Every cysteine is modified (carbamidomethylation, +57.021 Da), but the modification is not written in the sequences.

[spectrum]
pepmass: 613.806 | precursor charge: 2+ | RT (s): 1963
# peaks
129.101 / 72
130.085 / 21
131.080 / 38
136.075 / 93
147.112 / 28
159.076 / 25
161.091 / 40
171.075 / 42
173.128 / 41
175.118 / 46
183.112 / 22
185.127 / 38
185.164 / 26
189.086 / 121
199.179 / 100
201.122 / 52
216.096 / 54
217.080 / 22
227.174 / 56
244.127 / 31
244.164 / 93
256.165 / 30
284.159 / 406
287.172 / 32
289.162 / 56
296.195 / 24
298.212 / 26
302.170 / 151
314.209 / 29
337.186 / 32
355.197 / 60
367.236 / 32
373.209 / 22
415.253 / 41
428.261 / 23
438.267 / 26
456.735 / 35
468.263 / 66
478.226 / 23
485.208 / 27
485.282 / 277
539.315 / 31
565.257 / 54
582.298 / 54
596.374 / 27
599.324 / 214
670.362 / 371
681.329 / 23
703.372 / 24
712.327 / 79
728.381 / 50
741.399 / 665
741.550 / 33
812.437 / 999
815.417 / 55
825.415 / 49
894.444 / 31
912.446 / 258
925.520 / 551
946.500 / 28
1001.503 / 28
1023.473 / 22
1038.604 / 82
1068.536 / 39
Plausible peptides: {"SAGVSLFSSSER": "high, 90%"}
Modified residues: none | Intensity explained: 11% | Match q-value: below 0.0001 | Protein's organism: Saccharomyces cerevisiae | Neutral mass: 1225.597 Da | Residues whose order the peaks leave open: S1-A2, S9-E11
Annotation: y1 +R (175.118); y4 +SSE (478.226); y5 +S (565.257); y6 +F (712.327); y7 +L (825.415); y8 +S (912.446); y10 +GV (1068.536); b2 +SA (159.076); b3 +G (216.096); y8-18 (894.444); a2 (131.080)
Likely interfering peptide: TSILAAANPVGGR/2 at m/z 613.85, with b2 (189.086); y3 (289.162); b3 (302.170); b4 (415.253); y5 (485.282); y6 (599.324); y7 (670.362); y8 (741.399); y9 (812.437); y10 (925.520); y11 (1038.604)

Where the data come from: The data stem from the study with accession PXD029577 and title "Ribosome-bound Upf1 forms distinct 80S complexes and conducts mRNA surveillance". This sample is of Saccharomyces cerevisiae origin. Sample details: method: Orbitrap Fusion Lumos, C-terminal FLAG tag dataset. Protein digestion was performed with trypsin.